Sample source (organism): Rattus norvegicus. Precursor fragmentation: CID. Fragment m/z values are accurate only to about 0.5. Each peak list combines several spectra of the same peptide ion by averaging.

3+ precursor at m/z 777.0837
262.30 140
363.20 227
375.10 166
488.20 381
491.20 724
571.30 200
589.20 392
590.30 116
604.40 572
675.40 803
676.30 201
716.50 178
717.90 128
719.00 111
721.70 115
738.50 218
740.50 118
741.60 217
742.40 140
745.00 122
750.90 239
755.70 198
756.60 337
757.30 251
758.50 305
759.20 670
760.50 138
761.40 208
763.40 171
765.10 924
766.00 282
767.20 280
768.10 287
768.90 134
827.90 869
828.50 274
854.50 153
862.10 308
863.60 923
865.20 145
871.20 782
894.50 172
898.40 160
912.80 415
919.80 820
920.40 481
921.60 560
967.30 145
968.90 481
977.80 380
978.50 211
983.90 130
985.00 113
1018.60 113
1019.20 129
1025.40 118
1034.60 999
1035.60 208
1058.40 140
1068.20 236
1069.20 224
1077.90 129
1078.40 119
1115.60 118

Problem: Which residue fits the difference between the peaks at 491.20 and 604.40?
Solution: The distance between the peaks is 113.20, which fits the residue mass of leucine or isoleucine (L/I), 113.08.

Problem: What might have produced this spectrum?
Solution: GM(ox)AVLTPVIC(cam)GVGGNLVAIQTSR (secure, 99%)

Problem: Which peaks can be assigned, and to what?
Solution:
  262.30 y2
  363.20 y3
  375.10 b4
  488.20 b5
  491.20 y4
  571.30 b6-H2O
  589.20 b6
  590.30 b6 M+1
  604.40 y5
  675.40 y6
  676.30 y6 M+1
  716.50 y14²⁺
  721.70 b15²⁺
  757.30 y7-NH3 or a8
  827.90 b17²⁺
  854.50 b18-H2O²⁺
  863.60 b18²⁺
  871.20 y17²⁺
  898.40 b9
  919.80 b19²⁺
  921.60 y18²⁺
  977.80 y19²⁺
  983.90 b20²⁺
  1034.60 b21²⁺
  1058.40 b10 or y10
  1077.90 b22²⁺
  1115.60 y11 or b11

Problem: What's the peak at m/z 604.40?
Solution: The ion y5 accounts for m/z 604.40: the last 5 residues (IQTSR), charge 1+.